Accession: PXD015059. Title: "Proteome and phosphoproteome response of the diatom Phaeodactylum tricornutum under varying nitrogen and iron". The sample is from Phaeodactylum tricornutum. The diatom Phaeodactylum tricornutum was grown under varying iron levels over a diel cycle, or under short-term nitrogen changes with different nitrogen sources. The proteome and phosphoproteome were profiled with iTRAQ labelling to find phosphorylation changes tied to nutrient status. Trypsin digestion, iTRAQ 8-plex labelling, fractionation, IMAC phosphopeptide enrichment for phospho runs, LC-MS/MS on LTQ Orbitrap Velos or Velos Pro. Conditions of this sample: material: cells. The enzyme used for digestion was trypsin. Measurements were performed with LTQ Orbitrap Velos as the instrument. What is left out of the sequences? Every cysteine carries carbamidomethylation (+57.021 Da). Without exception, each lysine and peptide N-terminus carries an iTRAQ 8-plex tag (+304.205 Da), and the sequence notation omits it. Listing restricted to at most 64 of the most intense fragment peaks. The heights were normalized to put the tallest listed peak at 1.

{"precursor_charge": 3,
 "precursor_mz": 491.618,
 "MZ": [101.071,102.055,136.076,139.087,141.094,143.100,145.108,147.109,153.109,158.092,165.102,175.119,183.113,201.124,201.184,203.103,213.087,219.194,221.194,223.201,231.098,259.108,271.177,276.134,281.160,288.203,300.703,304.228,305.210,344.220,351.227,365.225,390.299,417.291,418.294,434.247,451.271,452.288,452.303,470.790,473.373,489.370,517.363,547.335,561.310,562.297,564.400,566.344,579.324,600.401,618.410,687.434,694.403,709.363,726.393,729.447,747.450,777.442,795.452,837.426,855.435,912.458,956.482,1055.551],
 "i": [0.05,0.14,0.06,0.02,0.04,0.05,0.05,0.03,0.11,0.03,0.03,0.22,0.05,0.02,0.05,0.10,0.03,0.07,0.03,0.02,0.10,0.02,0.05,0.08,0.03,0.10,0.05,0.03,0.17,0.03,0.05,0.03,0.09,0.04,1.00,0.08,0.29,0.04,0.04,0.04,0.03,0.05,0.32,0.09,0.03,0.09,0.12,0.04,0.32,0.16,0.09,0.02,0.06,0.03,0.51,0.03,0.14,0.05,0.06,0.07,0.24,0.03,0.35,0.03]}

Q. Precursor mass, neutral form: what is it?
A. 1471.832 Da [(m/z − 1.00728) × 3].

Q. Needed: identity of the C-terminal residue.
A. Residue: arginine (R).

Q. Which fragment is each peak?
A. 101.071 -> immonium Q | 102.055 -> immonium E | 136.076 -> immonium Y | 158.092 -> y(1)-NH3 | 175.119 -> y(1) | 183.113 -> int. VT-H2O | 201.124 -> int. VT | 203.103 -> int. TE-CO | 213.087 -> int. TE-H2O | 231.098 -> int. TE | 271.177 -> y(2)-NH3 | 276.134 -> int. FQ | 288.203 -> y(2) | 305.210 -> tag ion | 390.299 -> a(1) | 418.294 -> b(1) | 451.271 -> y(3) | 489.370 -> a(2) | 517.363 -> b(2) | 561.310 -> y(4)-H2O | 562.297 -> y(4)-NH3 | 579.324 -> y(4) | 600.401 -> b(3)-H2O | 618.410 -> b(3) | 709.363 -> y(5)-NH3 | 726.393 -> y(5) | 729.447 -> b(4)-H2O | 747.450 -> b(4) | 837.426 -> y(6)-H2O | 855.435 -> y(6) | 956.482 -> y(7) | 1055.551 -> y(8)

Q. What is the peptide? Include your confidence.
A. LVTEFQYLR (firm, 99%)

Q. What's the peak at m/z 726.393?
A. The peak at m/z 726.393 is y(5): the last 5 residues (FQYLR), charge 1+.

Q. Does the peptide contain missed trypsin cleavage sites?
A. None were missed.